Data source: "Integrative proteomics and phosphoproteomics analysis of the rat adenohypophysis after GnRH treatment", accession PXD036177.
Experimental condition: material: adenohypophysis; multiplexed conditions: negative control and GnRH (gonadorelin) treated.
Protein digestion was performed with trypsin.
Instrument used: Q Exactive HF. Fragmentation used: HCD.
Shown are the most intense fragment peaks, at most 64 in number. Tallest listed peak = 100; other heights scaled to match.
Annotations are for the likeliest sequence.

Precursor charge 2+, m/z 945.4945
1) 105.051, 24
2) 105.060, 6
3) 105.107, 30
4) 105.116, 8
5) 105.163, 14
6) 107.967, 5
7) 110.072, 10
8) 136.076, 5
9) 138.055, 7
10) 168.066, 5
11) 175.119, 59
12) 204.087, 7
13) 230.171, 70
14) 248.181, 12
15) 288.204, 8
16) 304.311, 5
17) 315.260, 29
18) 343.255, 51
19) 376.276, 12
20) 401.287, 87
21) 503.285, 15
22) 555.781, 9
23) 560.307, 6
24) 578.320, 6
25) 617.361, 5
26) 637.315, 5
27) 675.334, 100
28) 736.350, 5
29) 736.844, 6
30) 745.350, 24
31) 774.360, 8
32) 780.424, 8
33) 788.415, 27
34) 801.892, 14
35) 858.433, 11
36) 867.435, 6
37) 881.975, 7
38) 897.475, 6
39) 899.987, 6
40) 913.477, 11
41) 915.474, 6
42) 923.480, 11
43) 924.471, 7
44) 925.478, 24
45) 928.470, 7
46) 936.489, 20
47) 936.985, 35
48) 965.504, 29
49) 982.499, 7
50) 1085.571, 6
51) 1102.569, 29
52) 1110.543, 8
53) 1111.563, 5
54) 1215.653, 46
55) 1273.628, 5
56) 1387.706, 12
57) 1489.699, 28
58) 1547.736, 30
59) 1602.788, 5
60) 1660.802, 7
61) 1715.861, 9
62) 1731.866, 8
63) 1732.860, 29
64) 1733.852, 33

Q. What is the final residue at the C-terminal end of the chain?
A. R (arginine).

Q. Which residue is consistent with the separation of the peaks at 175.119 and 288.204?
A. A gap of 113.085 fits leucine or isoleucine (L/I), residue mass 113.084.

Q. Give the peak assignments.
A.
- y1 +R, 175.119
- y2 +L, 288.204
- y3 +L, 401.287
- y5 +TD, 617.361
- y6 +Y, 780.424
- y8 +GQ, 965.504
- y9 +H, 1102.569
- y10 +I, 1215.653
- y12 +GD, 1387.706
- y13 +C(+57.02), 1547.736
- y13++, 774.360
- b1 +(+229.16)-I, 343.255
- b2 +C(+57.02), 503.285
- b3 +G, 560.307
- b4 +D, 675.334
- b5 +I, 788.415
- b6 +H, 925.478
- b7 +G, 982.499
- b8 +Q, 1110.543
- b8++, 555.781
- b9 +Y, 1273.628
- b9++, 637.315
- b11 +TD, 1489.699
- b11++, 745.350
- b12 +L, 1602.788
- b12++, 801.892
- b13 +L, 1715.861
- b13++, 858.433
- b11-H2O++, 736.350
- b11-NH3++, 736.844
- a1, 315.260
- prec-H2O++, 936.489
- prec-NH3++, 936.985
- imm. H, 110.072
- imm. Y, 136.076
- tag ion, 230.171

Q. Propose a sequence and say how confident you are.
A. (+229.16)-IC(+57.02)GDIHGQYTDLLR
Estimated confidence: very high
Runners-up: none close

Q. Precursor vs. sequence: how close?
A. Compared with the calculated m/z (945.4907), the error amounts to +4.0 ppm.

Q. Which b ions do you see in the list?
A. b1, b2, b3, b4, b5, b6, b7, b8, b9, b11, b12 and b13.